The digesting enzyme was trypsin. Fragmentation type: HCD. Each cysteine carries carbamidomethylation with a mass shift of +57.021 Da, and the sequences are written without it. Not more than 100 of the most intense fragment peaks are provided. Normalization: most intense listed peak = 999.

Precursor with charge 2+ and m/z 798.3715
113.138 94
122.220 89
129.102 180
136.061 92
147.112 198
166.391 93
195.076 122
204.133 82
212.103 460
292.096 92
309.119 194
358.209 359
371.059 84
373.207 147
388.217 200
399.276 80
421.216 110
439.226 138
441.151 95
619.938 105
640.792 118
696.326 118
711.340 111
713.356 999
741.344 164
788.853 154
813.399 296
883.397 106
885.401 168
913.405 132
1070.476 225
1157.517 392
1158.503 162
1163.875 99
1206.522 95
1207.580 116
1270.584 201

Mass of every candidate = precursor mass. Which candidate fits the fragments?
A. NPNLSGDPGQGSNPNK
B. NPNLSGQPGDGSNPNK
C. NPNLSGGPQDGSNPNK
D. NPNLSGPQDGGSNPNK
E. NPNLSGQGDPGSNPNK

E fits best.

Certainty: 99%
Annotated peaks:
mz,ion
129.102,y1-18
147.112,y1
195.076,b2-17
212.103,b2
309.119,b3-17
358.209,y3
421.216,b4-18
439.226,b4
696.326,y7-17
711.340,b7
713.356,y7
741.344,y15^2
883.397,b9
885.401,y9
1070.476,y11
1157.517,y12
1270.584,y13